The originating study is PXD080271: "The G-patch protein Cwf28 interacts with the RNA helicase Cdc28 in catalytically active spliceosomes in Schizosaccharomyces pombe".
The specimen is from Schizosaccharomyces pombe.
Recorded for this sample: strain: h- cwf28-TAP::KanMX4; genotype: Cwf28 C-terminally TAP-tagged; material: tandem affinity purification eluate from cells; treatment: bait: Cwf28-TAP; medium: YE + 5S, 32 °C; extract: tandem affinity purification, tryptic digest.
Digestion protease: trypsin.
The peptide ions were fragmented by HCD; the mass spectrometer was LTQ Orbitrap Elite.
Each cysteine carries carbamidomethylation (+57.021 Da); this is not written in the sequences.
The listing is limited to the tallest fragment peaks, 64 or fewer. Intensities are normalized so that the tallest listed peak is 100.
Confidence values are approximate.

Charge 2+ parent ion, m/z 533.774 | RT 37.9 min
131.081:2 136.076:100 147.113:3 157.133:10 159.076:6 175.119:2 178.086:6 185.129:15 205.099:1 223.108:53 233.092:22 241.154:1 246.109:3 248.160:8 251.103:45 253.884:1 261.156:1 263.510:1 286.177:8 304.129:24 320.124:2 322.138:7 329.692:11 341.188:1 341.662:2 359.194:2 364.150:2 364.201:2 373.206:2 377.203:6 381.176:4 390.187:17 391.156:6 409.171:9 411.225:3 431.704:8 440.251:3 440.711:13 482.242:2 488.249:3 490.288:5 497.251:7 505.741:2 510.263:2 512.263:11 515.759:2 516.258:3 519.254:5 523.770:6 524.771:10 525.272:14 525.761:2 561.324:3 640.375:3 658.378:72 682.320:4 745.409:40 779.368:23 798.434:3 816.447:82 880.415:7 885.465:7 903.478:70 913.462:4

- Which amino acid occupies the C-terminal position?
  Lysine, written K.

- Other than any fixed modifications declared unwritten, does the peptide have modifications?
  Modifications to report: none.

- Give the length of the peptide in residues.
  A total of 10 residues.

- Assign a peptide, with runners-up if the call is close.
    YSASPALETK - confident, 99%

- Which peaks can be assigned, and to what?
  147.11	y1
248.16	y2
377.20	y3
490.29	y4
561.32	y5
658.38	y6
329.69	y6++
745.41	y7
373.21	y7++
816.45	y8
903.48	y9
251.10	b2
322.14	b3
409.17	b4
359.19	y3-H2O
364.20	y7-H2O++
798.43	y8-H2O
885.47	y9-H2O
233.09	b2-H2O
304.13	b3-H2O
223.11	a2
381.18	a4
524.77	prec-H2O++
131.08	int SA-CO
159.08	int SA
246.11	int SAS
411.23	int PALE
136.08	Y immonium
525.27	prec-H2O++ iso1
Probable co-eluting peptide: ALTPYEQSR (2+, m/z 532.77): y1 175.12, b2 185.13, b3 286.18, y4 519.25, y5 682.32, y6 779.37, y7 880.42